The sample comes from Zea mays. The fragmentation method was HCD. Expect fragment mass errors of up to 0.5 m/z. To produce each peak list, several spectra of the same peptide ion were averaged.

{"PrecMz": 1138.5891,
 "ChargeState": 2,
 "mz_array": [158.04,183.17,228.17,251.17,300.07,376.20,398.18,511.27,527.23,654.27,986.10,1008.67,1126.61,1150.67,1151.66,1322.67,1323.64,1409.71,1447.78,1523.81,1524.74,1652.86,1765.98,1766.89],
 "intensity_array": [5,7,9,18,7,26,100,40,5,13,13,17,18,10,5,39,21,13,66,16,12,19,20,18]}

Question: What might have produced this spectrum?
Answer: FLHIIENSPVYPVIYDSNR
Confidence: secure, 99%
Other possibilities: none close

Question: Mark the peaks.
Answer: 158.04 -> y(1)-NH3, 376.20 -> y(3), 398.18 -> b(3), 511.27 -> b(4), 654.27 -> y(5), 1008.67 -> y(17)++, 1126.61 -> y(9), 1150.67 -> b(10), 1151.66 -> b(10) iso1, 1322.67 -> y(11), 1323.64 -> y(11) iso1, 1409.71 -> y(12), 1523.81 -> y(13), 1524.74 -> y(13) iso1, 1652.86 -> y(14), 1765.98 -> y(15), 1766.89 -> y(15) iso1

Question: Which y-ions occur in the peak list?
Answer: y3, y5, y9, y11, y12, y13, y14, y15 and y17.